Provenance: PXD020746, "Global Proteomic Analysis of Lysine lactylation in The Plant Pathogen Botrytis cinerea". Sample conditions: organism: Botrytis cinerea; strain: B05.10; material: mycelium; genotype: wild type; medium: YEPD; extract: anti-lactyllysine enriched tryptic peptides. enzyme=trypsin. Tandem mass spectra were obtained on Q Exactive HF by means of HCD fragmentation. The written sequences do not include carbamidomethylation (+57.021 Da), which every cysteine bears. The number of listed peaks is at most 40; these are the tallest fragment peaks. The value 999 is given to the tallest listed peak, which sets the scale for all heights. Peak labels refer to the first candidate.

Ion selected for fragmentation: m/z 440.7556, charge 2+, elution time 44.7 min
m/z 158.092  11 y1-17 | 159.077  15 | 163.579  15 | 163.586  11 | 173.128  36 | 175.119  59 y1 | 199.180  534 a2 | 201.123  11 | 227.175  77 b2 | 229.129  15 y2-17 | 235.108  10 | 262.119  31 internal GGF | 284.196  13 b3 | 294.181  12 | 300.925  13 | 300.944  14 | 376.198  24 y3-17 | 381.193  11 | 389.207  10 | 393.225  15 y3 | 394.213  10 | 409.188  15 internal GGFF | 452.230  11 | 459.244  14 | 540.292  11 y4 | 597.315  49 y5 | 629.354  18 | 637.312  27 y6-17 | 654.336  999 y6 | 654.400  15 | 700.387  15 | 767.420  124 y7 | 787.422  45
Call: LIGGFFAR
How sure: 99%
Next best: none in contention
Mods: none | Formula: C43H65N11O9 | Measured neutral mass: 879.497 Da